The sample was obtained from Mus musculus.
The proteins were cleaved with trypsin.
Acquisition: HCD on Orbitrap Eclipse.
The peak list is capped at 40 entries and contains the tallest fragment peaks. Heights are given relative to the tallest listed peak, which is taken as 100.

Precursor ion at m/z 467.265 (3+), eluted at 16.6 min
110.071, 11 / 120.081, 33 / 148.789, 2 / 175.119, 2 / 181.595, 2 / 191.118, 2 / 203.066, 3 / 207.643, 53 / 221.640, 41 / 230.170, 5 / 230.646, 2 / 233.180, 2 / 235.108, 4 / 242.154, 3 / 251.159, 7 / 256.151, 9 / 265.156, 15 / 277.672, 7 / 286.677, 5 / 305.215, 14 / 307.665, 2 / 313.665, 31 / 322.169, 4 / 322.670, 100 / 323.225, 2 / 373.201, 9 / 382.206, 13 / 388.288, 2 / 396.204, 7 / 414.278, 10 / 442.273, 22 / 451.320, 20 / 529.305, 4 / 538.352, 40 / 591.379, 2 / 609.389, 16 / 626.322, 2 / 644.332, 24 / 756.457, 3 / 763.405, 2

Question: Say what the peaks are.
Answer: y_1+ +K(+304.21) (451.32), y_2+ +S (538.35), y_3+ +A (609.39), y_4+ +F (756.46), b_1+ +(+304.21)-H (442.27), b_1++ (221.64), b_2+ +S (529.31), b_2++ (265.16), b_3+ +D (644.33), b_3++ (322.67), b_4++ +F (396.20), y_3-H2O+ (591.38), b_2-H2O++ (256.15), b_3-H2O+ (626.32), b_3-H2O++ (313.67), a_1+ (414.28), SD internal (203.07), imm H (110.07), imm F (120.08), intact tag (305.22)

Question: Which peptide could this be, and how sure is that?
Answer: (+304.21)-HSDFASK(+304.21)
How sure: very strong
Other possibilities: none

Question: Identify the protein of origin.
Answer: Vitamin D-binding protein (Gc, P21614), residues 445 to 451.

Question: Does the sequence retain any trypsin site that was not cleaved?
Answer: No site was missed.